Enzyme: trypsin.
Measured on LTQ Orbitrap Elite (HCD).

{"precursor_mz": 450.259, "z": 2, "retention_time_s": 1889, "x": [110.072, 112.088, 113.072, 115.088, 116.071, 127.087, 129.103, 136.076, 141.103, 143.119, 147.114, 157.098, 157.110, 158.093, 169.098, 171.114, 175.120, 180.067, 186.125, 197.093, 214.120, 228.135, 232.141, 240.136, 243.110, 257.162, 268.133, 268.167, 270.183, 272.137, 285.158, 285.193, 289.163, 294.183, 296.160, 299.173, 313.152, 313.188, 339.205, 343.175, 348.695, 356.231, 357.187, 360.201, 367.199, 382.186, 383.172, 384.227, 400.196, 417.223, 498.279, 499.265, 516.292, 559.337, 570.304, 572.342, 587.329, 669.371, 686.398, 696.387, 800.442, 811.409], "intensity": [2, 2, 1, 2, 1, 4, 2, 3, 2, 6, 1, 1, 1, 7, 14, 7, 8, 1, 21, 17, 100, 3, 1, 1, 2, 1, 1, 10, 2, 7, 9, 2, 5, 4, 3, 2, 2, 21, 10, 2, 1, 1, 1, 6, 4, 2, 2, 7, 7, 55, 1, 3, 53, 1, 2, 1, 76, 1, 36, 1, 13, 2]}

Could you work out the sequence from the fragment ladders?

The neutral mass is 898.503 Da for the 2+ precursor at m/z 450.259.

Take water plus a proton (19.018) as the start and read the y series from the C-terminus:
y1 175.120: +156.102 = R
y2 232.141: +57.021 = G
y3 289.163: +57.022 = G
y4 360.201: +71.038 = A
y5 417.223: +57.022 = G
y6 516.292: +99.069 = V
y7 587.329: +71.037 = A
y8 686.398: +99.069 = V
y9 800.442: +114.044 = N
Difference between MH+ and the last y ion: 99.07 = V

For the b series, read from the N-terminus and start from a proton (1.007):
b2 214.120: +213.113 = perhaps G + R, or N + V (order unknown)
b3 313.188: +99.068 = V
b4 384.227: +71.039 = A

The matched peptide is VNVAVGAGGR, calculated mass 898.498 Da.

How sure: 99%
Fragment ions: 112.09 -> imm(R-NH3); 129.10 -> int(VG-CO); 143.12 -> int(VA-CO); 157.10 -> int(VG); 157.11 -> y1-H2O; 158.09 -> y1-NH3; 171.11 -> int(VA); 175.12 -> y1; 186.13 -> a2; 197.09 -> b2-NH3; 214.12 -> b2; 228.14 -> int(AVG); 232.14 -> y2; 243.11 -> int(GAGG); 270.18 -> int(VAV); 272.14 -> y3-NH3; 285.16 -> int(NVA); 285.19 -> a3; 289.16 -> y3; 296.16 -> b3-NH3; 299.17 -> int(AVGA); 313.19 -> b3; 343.18 -> y4-NH3; 356.23 -> a4; 360.20 -> y4; 367.20 -> b4-NH3; 384.23 -> b4; 400.20 -> y5-NH3; 417.22 -> y5; 499.27 -> y6-NH3; 516.29 -> y6; 570.30 -> y7-NH3; 587.33 -> y7; 669.37 -> y8-NH3; 686.40 -> y8; 800.44 -> y9